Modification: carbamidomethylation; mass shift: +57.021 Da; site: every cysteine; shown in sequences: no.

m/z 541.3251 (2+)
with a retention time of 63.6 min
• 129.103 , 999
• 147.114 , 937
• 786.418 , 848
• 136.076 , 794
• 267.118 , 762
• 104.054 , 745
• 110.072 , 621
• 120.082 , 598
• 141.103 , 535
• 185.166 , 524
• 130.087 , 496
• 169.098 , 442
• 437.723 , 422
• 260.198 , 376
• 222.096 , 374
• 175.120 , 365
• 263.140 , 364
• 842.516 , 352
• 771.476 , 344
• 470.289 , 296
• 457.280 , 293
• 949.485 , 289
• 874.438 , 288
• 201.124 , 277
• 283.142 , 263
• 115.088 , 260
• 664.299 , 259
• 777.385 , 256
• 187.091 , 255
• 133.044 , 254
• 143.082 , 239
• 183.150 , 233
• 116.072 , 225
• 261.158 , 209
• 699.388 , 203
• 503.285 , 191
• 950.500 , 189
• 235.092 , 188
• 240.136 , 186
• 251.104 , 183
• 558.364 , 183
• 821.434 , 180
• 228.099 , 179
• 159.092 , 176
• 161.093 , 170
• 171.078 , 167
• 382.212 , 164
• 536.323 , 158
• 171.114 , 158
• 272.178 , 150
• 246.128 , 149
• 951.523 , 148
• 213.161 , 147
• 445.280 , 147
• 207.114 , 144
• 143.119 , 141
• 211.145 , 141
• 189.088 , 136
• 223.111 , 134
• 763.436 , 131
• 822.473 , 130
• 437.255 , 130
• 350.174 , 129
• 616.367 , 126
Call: AAPANVINAIK
Estimated probability: 99%
Chemical formula: C48H84N14O14 | Calculated monoisotopic mass: 1080.6291 Da | Bonds covered: 7 of 10 | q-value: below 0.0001 | Protein match: Hsp90 co-chaperone Cdc37 (CDC37, Q8X1E6) | Location: 329-339 | Precursor neutral mass: 1080.636 Da | Stretches of unproven order: N5-V6, N8-A9
Annotation:
ion	m/z
y1-H2O	129.103
y1	147.114
y1-NH3	130.087
y2	260.198
y8	842.516
y7	771.476
y9++	470.289
a2	115.088
b2	143.082
b3	240.136
y5	558.364
y4	445.280

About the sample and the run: In terms of species, the sample is from Candida albicans. Sample details: material: isolated mitochondria; extract: FASP trypsin digest. The peptides come from proteins digested with trypsin. These are HCD spectra acquired on LTQ Orbitrap Elite.